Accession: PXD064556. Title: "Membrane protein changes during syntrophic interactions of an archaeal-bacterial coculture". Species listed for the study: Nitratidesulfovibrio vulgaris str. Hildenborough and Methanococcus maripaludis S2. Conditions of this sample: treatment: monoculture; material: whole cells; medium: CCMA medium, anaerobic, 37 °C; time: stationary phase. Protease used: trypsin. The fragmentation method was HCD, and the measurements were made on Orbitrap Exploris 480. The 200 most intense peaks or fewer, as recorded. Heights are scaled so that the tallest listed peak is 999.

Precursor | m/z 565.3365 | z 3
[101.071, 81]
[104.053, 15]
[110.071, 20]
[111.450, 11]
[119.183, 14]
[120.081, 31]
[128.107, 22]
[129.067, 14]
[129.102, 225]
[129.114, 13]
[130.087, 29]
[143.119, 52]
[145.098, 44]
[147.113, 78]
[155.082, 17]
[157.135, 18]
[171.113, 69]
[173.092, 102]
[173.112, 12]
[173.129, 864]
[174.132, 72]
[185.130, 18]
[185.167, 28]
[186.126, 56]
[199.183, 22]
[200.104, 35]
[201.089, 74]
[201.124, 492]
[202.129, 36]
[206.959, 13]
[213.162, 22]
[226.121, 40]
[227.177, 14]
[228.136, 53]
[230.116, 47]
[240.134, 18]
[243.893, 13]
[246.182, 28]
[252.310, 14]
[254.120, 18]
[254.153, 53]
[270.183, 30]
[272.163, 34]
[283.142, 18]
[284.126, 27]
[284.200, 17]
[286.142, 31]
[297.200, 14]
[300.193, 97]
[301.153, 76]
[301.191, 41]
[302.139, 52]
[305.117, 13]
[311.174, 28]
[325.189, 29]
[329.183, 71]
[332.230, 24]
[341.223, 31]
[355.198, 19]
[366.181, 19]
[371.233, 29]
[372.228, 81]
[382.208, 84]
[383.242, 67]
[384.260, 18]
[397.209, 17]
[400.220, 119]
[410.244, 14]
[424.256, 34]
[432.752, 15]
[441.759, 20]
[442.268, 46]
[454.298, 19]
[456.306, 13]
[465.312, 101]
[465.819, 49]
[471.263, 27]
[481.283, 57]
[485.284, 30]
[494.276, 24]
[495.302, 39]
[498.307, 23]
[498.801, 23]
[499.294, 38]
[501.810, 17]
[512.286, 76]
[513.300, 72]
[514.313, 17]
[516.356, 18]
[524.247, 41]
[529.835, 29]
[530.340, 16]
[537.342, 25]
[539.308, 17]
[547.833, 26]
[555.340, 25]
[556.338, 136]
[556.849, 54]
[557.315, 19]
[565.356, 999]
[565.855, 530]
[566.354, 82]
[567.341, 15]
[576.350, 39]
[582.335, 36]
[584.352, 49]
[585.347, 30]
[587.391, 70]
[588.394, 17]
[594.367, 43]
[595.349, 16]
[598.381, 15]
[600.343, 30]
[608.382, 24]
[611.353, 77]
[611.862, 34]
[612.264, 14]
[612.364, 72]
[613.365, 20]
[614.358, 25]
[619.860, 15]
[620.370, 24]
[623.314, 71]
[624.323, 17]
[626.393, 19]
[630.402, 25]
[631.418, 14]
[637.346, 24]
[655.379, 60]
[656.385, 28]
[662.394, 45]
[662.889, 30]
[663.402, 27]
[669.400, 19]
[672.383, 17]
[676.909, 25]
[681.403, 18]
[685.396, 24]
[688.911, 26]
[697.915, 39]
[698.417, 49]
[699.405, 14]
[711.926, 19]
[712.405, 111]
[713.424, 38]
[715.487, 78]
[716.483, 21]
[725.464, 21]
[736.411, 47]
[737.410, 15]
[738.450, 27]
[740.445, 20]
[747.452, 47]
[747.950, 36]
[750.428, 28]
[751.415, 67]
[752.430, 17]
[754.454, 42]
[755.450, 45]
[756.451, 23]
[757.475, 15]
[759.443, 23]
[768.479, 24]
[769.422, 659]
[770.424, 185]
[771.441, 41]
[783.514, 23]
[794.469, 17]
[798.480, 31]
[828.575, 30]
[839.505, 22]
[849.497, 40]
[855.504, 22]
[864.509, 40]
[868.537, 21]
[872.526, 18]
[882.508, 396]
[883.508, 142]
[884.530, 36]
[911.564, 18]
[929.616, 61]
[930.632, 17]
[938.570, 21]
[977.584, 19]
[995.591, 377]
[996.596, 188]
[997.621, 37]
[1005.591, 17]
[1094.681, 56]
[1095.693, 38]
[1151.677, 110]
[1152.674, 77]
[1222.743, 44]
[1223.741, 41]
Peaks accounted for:
- 147.113: y1
- 246.182: y2
- 383.242: y3
- 512.286: y4
- 611.353: y5
- 712.405: y6
- 769.422: y7
- 882.508: y8
- 441.759: y8++
- 995.591: y9
- 498.307: y9++
- 547.833: y10++
- 1151.677: y11
- 576.350: y11++
- 662.394: y13++
- 697.915: y14++
- 747.452: y15++
- 201.124: b2
- 300.193: b3
- 371.233: b4
- 600.343: b7
- 699.405: b8
- 129.102: y1-H2O
- 130.087: y1-NH3
- 494.276: y4-H2O
- 751.415: y7-H2O
- 864.509: y8-H2O
- 432.752: y8-H2O++
- 977.584: y9-H2O
- 567.341: y11-H2O++
- 688.911: y14-H2O++
- 582.335: b7-H2O
- 681.403: b8-H2O
- 794.469: b9-H2O
- 173.129: a2
- 101.071: internal AG-CO
- 129.067: internal AG
- 143.119: internal VA-CO
- 145.098: internal AT-CO
- 155.082: internal AT-H2O
- 171.113: internal VA
- 173.092: internal AT
- 185.167: internal LV-CO
- 199.183: internal LL-CO
- 213.162: internal LV
- 227.177: internal LL
- 228.136: internal AGV
- 230.116: internal TAG
- 254.153: internal VAT-H2O
- 270.183: internal GVL
- 272.163: internal VAT
- 284.200: internal LVA
- 301.153: internal ATAG
- 329.183: internal TAGV
- 366.181: internal VEH
- 110.071: imm. H
- 174.132: a2 13C
- 202.129: b2 13C
- 662.889: y13++ 13C
- 698.417: y14++ 13C
- 747.950: y15++ 13C
- 770.424: y7 13C
- 883.508: y8 13C
- 996.596: y9 13C
- 1152.674: y11 13C
Potential peptides:
1. SLVATAGVLLGTVEHVK (confident)
PTMs: none; Matched intensity: 51%; Bonds covered: 14 of 16; Protein: Diaminopimelate decarboxylase (lysA, Q6LXZ3); Protein positions: 296-312; Species: Methanococcus maripaludis; Residues the ladder does not order: S1-L2, T5-A6